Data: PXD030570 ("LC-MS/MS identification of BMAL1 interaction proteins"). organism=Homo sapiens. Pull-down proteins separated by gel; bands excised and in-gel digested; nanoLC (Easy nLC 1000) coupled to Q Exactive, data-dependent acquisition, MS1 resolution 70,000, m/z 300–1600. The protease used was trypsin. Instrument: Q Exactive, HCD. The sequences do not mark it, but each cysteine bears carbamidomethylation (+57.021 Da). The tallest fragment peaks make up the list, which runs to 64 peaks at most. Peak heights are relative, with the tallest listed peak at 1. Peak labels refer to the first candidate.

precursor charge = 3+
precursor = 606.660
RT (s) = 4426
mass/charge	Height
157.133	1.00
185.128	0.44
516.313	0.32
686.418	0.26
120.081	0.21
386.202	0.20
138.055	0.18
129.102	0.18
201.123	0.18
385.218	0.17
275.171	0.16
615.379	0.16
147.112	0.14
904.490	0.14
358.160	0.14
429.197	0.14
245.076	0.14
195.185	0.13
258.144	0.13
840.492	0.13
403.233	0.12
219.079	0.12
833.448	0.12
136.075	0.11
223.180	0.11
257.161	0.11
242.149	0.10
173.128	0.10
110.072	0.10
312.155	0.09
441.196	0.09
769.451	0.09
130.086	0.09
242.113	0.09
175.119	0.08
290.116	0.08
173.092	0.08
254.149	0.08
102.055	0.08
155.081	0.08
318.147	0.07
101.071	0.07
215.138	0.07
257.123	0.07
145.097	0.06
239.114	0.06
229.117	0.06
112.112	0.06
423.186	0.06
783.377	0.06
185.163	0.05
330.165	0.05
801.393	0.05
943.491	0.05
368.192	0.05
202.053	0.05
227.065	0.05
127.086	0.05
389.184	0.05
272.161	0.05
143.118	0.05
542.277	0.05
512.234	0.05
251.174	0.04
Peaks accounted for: Imm-Q at 101.071; Imm-E at 102.055; y_1-H2O+ at 129.102; y_1-NH3+ at 130.086; internal-TA-CO at 145.097; y_1+ at 147.112; internal-TA-H2O at 155.081; a_2+ at 157.133; internal-TA at 173.092; internal-SI-CO at 173.128; b_2+ at 185.128; internal-SI at 201.123; internal-IT at 215.138; internal-AM(ox) at 219.079; internal-ED-H2O at 227.065; internal-DI at 229.117; internal-IQ at 242.149; internal-ED at 245.076; internal-ASI-H2O at 254.149; internal-QQ at 257.123; y_2-H2O+ at 257.161; y_2-NH3+ at 258.144; internal-ASI at 272.161; y_2+ at 275.171; internal-AM(ox)A at 290.116; internal-DIT-H2O at 312.155; internal-M(ox)AV at 318.147; internal-DIT at 330.165; internal-LED at 358.160; y_3-H2O+ at 385.218; y_3-NH3+ at 386.202; internal-AM(ox)AV at 389.184; y_3+ at 403.233; b_4+ at 429.197; y_4+ at 516.313; b_5+ at 542.277; y_5+ at 615.379; y_6+ at 686.418; y_7-CH4SO+ at 769.451; b_8+ at 801.393; y_7+ at 833.448; y_8-CH4SO+ at 840.492; y_8+ at 904.490
Best candidate: ALEDITASIAM(ox)AVIQQK (99%)
PTMs: oxidation on M11 | Calculated monoisotopic mass: 1816.9605 Da | Share of listed intensity explained: 78% | Organism: Homo sapiens | Residues whose order the peaks leave open: A1-L2, E3-D4, T6-S8